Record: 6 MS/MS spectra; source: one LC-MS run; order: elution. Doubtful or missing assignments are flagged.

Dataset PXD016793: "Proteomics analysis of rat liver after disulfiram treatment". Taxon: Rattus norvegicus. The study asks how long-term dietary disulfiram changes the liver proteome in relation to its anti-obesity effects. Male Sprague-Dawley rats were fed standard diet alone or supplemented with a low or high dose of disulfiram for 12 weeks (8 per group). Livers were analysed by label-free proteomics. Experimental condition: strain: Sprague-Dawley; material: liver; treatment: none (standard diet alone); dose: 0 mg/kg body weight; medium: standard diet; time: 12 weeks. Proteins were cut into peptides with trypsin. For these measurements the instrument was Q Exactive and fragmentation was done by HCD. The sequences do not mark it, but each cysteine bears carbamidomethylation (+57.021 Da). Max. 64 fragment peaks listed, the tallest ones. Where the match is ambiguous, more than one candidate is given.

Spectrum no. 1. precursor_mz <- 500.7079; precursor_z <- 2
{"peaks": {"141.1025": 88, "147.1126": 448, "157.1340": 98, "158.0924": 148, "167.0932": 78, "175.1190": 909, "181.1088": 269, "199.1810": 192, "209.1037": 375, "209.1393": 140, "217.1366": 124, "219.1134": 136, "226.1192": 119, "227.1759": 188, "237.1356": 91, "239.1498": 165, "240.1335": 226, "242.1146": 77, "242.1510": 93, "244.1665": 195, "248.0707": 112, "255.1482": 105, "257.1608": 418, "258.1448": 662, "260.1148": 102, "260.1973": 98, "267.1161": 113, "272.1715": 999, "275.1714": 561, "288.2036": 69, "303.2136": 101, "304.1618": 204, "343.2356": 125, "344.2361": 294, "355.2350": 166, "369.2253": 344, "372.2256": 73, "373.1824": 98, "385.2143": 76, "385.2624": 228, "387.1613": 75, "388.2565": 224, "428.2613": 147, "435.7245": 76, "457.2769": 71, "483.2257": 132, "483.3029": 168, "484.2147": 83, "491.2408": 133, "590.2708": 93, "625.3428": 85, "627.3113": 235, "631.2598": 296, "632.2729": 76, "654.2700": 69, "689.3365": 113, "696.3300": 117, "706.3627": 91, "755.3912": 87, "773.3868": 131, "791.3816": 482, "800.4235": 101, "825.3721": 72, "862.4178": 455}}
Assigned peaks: y1 at 175.1190, y5 at 654.2700, b2 at 248.0707, y1-NH3 at 158.0924, y5-CH4SO at 590.2708, y6-CH4SO at 689.3365
Best candidate: SCVM(ox)M(ox)QGR
Reliability: 0.75

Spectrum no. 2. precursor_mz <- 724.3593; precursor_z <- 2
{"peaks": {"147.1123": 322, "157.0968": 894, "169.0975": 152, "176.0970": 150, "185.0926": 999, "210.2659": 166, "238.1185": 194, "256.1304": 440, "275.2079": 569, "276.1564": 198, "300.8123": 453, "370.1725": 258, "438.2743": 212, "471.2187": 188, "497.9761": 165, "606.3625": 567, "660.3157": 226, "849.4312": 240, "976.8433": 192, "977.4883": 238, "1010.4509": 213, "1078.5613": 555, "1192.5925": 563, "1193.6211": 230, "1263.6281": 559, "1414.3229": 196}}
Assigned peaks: y1 at 147.1123, y2 at 275.2079, y3 at 438.2743, y5 at 606.3625, y7 at 849.4312, y8 at 977.4883, y9 at 1078.5613, y10 at 1192.5925, y11 at 1263.6281, b2 at 185.0926, b3 at 256.1304, b4 at 370.1725, b5 at 471.2187, b10 at 1010.4509, b3-H2O at 238.1185, a2 at 157.0968, internal PA at 169.0975
Best candidate: SPANTQENPAYKK
Reliability: 0.90
PTMs: none
Precursor mass error: -4.3 ppm

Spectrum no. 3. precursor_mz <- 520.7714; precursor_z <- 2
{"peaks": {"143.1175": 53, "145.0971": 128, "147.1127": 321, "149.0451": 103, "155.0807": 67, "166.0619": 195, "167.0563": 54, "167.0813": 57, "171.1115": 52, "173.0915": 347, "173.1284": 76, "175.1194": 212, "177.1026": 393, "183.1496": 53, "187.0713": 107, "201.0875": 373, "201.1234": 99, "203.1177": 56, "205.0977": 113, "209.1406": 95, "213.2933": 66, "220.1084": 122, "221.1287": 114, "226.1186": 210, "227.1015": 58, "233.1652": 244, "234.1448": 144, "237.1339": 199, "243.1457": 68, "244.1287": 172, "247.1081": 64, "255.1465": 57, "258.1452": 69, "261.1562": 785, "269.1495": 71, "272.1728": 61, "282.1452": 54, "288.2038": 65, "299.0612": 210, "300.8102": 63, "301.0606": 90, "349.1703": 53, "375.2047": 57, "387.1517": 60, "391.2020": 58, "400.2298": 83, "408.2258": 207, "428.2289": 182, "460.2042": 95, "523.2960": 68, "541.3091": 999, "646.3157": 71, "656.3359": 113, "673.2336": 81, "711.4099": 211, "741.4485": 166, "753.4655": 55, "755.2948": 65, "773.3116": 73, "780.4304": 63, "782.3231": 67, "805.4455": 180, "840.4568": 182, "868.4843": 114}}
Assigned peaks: y1 at 175.1194, y2 at 272.1728, y5 at 541.3091, y7 at 711.4099, y8 at 840.4568, b2 at 201.0875, b4 at 387.1517, y2-NH3 at 255.1465, y5-H2O at 523.2960, a2 at 173.0915
Best candidate: AEEGLPTAPR
Reliability: 0.99
PTMs: none
Precursor mass error: -1.5 ppm

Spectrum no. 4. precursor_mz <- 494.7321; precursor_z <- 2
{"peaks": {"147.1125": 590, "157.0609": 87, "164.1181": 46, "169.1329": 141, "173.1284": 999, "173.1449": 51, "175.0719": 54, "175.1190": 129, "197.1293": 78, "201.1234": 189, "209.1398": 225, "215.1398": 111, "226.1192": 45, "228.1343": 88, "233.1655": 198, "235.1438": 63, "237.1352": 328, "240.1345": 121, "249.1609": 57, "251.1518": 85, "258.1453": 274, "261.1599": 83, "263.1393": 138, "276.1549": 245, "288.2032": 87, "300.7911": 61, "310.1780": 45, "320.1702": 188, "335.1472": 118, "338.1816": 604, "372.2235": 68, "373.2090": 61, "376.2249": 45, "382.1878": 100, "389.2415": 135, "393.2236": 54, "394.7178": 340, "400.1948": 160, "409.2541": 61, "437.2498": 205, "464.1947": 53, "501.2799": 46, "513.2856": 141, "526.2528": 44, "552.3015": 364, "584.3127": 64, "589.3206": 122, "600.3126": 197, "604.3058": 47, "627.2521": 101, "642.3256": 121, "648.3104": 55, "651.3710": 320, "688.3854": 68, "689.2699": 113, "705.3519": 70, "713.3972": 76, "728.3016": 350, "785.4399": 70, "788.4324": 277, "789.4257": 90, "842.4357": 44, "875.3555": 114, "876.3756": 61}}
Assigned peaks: y1 at 175.1190, y2 at 335.1472, y3 at 464.1947, y4 at 627.2521, y5 at 728.3016, y6 at 875.3555, b2 at 261.1599, a2 at 233.1655
Best candidate: IFTYECR
Reliability: 0.90
PTMs: only the fixed ones
Precursor mass error: +1.3 ppm
Probable co-eluting peptide: SLHVYLEK (2+, m/z 494.78): y1 at 147.1125, b2 at 201.1234, y2 at 276.1549, b3 at 338.1816, y3 at 389.2415, b4 at 437.2498, y4 at 552.3015, b5 at 600.3126, y5 at 651.3710, b6 at 713.3972, y6 at 788.4324, b7 at 842.4357

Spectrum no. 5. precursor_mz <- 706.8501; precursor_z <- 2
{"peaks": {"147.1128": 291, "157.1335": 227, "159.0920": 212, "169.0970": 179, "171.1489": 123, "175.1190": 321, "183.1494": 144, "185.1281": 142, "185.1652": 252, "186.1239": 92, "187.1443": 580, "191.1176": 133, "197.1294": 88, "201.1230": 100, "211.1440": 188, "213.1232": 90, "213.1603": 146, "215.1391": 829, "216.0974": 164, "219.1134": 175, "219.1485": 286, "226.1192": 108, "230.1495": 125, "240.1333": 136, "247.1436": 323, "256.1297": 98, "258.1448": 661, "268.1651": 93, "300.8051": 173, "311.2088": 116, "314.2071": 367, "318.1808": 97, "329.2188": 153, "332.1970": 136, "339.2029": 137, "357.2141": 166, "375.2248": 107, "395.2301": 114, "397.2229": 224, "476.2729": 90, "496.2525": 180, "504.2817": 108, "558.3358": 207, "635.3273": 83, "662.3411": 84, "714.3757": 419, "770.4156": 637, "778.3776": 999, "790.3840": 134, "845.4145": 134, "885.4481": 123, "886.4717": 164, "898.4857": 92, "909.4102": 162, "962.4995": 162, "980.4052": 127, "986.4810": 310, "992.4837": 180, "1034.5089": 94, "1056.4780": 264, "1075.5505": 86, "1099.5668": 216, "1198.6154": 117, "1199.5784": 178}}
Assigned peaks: y1 at 147.1128, y7 at 778.3776, y8 at 909.4102, y9 at 1056.4780, b3 at 258.1448, b4 at 357.2141, b5 at 504.2817, b6 at 635.3273, y7-CH4SO at 714.3757, y8-CH4SO at 845.4145, y9-CH4SO at 992.4837, b3-H2O at 240.1333, b4-H2O at 339.2029, a3 at 230.1495, a4 at 329.2188, internal PGT at 256.1297
Best candidate: SGLVFMPGTTQM(ox)K
Reliability: 0.90
PTMs: oxidation on M12
Precursor mass error: +1.2 ppm

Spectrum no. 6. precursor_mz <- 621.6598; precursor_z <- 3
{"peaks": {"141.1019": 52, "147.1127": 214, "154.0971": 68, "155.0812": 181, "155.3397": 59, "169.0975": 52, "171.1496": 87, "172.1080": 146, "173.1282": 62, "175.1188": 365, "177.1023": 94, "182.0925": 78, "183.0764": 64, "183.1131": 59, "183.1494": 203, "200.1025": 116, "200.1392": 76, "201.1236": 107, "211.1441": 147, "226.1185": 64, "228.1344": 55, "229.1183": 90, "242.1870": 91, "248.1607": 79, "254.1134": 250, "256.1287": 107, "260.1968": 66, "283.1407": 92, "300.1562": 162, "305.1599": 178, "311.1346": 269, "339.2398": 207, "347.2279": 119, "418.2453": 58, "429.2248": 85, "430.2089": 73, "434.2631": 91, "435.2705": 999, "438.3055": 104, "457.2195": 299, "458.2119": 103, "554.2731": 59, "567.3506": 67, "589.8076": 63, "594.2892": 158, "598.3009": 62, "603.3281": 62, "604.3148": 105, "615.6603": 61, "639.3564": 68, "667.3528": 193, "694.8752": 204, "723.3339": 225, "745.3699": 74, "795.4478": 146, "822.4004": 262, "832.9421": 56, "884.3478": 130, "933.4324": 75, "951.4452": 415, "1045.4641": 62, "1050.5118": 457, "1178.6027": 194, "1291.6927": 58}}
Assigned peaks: y1 at 147.1127, y2 at 260.1968, y3 at 347.2279, y4 at 434.2631, y5 at 594.2892, y6 at 723.3339, y7 at 822.4004, y8 at 951.4452, y9 at 1050.5118, y10 at 1178.6027, y10++ at 589.8076, y11 at 1291.6927, y12++ at 694.8752, b2 at 200.1025, y2-H2O at 242.1870, y8-H2O at 933.4324, b2-H2O at 182.0925, b2-NH3 at 183.0764, b3-NH3 at 254.1134, b4-NH3 at 311.1346, b5-H2O at 457.2195, b6-H2O at 554.2731, b7-H2O at 667.3528, b8-H2O at 795.4478, a2 at 172.1080, precursor-H2O+++ at 615.6603, internal SL-CO at 173.1282, internal SL-H2O at 183.1131, internal PL-CO at 183.1494, internal SL at 201.1236, internal PL at 211.1441, internal VE at 229.1183, internal PLK at 339.2398, internal PLKV at 438.3055, internal PLKVE at 567.3506
Best candidate: QAAGFPLKVEVECSSLK
Reliability: 0.99
PTMs: only the fixed ones
Precursor mass error: -1.7 ppm